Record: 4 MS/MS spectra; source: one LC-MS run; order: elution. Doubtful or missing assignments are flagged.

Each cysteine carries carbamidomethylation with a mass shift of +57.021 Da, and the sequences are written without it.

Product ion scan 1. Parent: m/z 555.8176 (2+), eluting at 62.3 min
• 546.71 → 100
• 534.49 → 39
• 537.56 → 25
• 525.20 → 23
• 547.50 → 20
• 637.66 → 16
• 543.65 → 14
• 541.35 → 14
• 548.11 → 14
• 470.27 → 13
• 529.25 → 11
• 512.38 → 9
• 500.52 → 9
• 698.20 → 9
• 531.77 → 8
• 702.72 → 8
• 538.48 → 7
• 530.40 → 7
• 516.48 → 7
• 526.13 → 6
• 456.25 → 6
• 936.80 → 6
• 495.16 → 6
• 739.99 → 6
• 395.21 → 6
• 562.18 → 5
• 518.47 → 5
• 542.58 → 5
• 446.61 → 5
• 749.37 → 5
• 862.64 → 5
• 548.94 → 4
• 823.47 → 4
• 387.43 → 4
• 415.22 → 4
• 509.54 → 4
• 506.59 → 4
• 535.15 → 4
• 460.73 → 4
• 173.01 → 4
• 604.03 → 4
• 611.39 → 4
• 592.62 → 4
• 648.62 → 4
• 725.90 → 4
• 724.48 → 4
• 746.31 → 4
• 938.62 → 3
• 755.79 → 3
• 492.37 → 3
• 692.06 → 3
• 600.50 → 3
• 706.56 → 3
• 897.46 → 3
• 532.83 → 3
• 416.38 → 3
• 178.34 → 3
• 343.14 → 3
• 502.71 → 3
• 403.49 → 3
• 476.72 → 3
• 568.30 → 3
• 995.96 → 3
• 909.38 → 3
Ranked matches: no reliable match

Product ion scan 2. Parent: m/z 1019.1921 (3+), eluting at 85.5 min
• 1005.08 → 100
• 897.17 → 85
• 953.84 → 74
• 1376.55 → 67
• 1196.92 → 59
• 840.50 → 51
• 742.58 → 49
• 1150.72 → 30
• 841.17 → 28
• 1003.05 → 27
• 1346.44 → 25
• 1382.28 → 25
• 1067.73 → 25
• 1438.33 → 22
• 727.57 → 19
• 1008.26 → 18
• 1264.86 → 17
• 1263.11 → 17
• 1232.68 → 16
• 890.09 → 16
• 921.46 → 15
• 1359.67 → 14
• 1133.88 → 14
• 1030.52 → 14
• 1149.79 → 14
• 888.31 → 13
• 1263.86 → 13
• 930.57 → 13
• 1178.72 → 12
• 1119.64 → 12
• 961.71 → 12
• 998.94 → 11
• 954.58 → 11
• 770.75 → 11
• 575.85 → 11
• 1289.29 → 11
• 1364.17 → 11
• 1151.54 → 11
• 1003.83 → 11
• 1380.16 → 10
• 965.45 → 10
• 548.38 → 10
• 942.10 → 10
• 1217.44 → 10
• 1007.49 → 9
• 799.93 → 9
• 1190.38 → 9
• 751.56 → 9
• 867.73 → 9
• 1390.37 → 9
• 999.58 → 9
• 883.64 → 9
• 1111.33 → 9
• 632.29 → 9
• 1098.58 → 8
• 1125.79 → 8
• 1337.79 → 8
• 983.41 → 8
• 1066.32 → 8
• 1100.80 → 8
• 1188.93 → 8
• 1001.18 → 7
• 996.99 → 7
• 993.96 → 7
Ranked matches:
1) DTLTKPHPCVLLKLYSDEQWVEVER	very likely
Precursor error: +2.0 ppm; Organism: Homo sapiens; Order taken from the database: D1-L3, T4-V10, K13-V23, E24-R25
Fragment ions:
• 1005.08 → 100 (?)
• 897.17 → 85 (?)
• 953.84 → 74 (y15++)
• 1376.55 → 67 (b23++)
• 1196.92 → 59 (?)
• 840.50 → 51 (?)
• 742.58 → 49 (?)
• 1150.72 → 30 (?)
• 841.17 → 28 (y13++)
• 1003.05 → 27 (?)
• 1346.44 → 25 (?)
• 1382.28 → 25 (?)
• 1067.73 → 25 (?)
• 1438.33 → 22 (?)
• 727.57 → 19 (?)
• 1008.26 → 18 (?)
• 1264.86 → 17 (?)
• 1263.11 → 17 (?)
• 1232.68 → 16 (?)
• 890.09 → 16 (?)
• 921.46 → 15 (?)
• 1359.67 → 14 (?)
• 1133.88 → 14 (?)
• 1030.52 → 14 (?)
• 1149.79 → 14 (b10+)
• 888.31 → 13 (?)
• 1263.86 → 13 (?)
• 930.57 → 13 (?)
• 1178.72 → 12 (?)
• 1119.64 → 12 (?)
• 961.71 → 12 (?)
• 998.94 → 11 (?)
• 954.58 → 11 (?)
• 770.75 → 11 (?)
• 575.85 → 11 (?)
• 1289.29 → 11 (?)
• 1364.17 → 11 (y22++)
• 1151.54 → 11 (?)
• 1003.83 → 11 (?)
• 1380.16 → 10 (?)
• 965.45 → 10 (?)
• 548.38 → 10 (?)
• 942.10 → 10 (?)
• 1217.44 → 10 (?)
• 1007.49 → 9 (?)
• 799.93 → 9 (?)
• 1190.38 → 9 (?)
• 751.56 → 9 (?)
• 867.73 → 9 (?)
• 1390.37 → 9 (?)
• 999.58 → 9 (?)
• 883.64 → 9 (?)
• 1111.33 → 9 (?)
• 632.29 → 9 (b11++)
• 1098.58 → 8 (?)
• 1125.79 → 8 (?)
• 1337.79 → 8 (?)
• 983.41 → 8 (?)
• 1066.32 → 8 (?)
• 1100.80 → 8 (?)
• 1188.93 → 8 (?)
• 1001.18 → 7 (?)
• 996.99 → 7 (?)
• 993.96 → 7 (?)

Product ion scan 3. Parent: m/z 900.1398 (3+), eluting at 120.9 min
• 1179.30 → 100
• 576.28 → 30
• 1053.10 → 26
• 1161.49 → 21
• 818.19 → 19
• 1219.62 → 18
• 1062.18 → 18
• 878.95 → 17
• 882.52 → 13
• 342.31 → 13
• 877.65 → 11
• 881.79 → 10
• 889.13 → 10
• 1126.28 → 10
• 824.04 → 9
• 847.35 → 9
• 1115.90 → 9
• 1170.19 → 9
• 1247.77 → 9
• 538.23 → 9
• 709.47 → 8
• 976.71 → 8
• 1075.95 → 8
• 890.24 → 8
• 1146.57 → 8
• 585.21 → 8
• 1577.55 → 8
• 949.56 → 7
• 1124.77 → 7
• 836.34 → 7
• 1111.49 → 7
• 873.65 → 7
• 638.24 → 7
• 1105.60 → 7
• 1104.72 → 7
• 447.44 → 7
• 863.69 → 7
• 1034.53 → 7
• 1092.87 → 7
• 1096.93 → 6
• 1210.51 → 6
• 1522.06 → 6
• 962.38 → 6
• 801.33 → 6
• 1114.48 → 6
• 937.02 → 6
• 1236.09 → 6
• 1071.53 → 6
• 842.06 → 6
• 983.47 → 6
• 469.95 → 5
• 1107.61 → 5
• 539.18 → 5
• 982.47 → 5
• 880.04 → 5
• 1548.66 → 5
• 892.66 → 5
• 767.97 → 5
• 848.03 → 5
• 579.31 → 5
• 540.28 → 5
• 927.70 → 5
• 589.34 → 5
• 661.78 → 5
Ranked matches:
1) NNIPEPVVIGIVWSSVMSTVEWNK	very likely
Precursor error: +5.2 ppm; Organism: Homo sapiens; Order taken from the database: N1-I3, P4-I9, G10-I11, V12-V20, N23-K24
Fragment ions:
• 1179.30 → 100 (y21++)
• 576.28 → 30 (y4+)
• 1053.10 → 26 (b20-H2O++)
• 1161.49 → 21 (?)
• 818.19 → 19 (?)
• 1219.62 → 18 (b22++)
• 1062.18 → 18 (b20++)
• 878.95 → 17 (?)
• 882.52 → 13 (?)
• 342.31 → 13 (b3+)
• 877.65 → 11 (?)
• 881.79 → 10 (?)
• 889.13 → 10 (?)
• 1126.28 → 10 (?)
• 824.04 → 9 (?)
• 847.35 → 9 (?)
• 1115.90 → 9 (?)
• 1170.19 → 9 (y21-H2O++)
• 1247.77 → 9 (?)
• 538.23 → 9 (?)
• 709.47 → 8 (?)
• 976.71 → 8 (b9+)
• 1075.95 → 8 (?)
• 890.24 → 8 (?)
• 1146.57 → 8 (b11+)
• 585.21 → 8 (?)
• 1577.55 → 8 (?)
• 949.56 → 7 (?)
• 1124.77 → 7 (?)
• 836.34 → 7 (?)
• 1111.49 → 7 (?)
• 873.65 → 7 (?)
• 638.24 → 7 (?)
• 1105.60 → 7 (?)
• 1104.72 → 7 (?)
• 447.44 → 7 (y3+)
• 863.69 → 7 (?)
• 1034.53 → 7 (?)
• 1092.87 → 7 (?)
• 1096.93 → 6 (?)
• 1210.51 → 6 (?)
• 1522.06 → 6 (?)
• 962.38 → 6 (?)
• 801.33 → 6 (?)
• 1114.48 → 6 (?)
• 937.02 → 6 (?)
• 1236.09 → 6 (?)
• 1071.53 → 6 (?)
• 842.06 → 6 (?)
• 983.47 → 6 (?)
• 469.95 → 5 (?)
• 1107.61 → 5 (?)
• 539.18 → 5 (?)
• 982.47 → 5 (?)
• 880.04 → 5 (?)
• 1548.66 → 5 (?)
• 892.66 → 5 (?)
• 767.97 → 5 (y13-H2O++)
• 848.03 → 5 (?)
• 579.31 → 5 (?)
• 540.28 → 5 (?)
• 927.70 → 5 (?)
• 589.34 → 5 (?)
• 661.78 → 5 (?)

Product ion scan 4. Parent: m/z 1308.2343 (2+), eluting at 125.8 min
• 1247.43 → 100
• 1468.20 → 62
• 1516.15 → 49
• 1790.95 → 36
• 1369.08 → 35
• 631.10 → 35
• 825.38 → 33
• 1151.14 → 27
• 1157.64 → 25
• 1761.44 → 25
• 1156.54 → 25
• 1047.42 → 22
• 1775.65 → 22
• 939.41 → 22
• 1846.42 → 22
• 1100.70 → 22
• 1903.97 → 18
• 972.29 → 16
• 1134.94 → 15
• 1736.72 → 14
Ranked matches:
1) LEAADLVIFQFPLQWFGVPAILK	toss-up
Fragment ions:
• 1247.43 → 100 (b11+)
• 1468.20 → 62 (?)
• 1516.15 → 49 (y13+)
• 1790.95 → 36 (y15+)
• 1369.08 → 35 (y12+)
• 631.10 → 35 (?)
• 825.38 → 33 (b8+)
• 1151.14 → 27 (?)
• 1157.64 → 25 (?)
• 1761.44 → 25 (?)
• 1156.54 → 25 (?)
• 1047.42 → 22 (?)
• 1775.65 → 22 (?)
• 939.41 → 22 (?)
• 1846.42 → 22 (?)
• 1100.70 → 22 (b10+)
• 1903.97 → 18 (y16+)
• 972.29 → 16 (b9+)
• 1134.94 → 15 (?)
• 1736.72 → 14 (?)

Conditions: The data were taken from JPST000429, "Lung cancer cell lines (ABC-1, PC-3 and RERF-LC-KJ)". Sample origin: Homo sapiens. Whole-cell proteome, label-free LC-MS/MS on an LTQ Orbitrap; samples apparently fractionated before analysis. The sample: strain: PC-3; material: cells; health: lung adenocarcinoma. The peptides come from proteins digested with trypsin. The instrument was LTQ Orbitrap, and the fragmentation method was CID. Fragment tolerance: 0.5 m/z.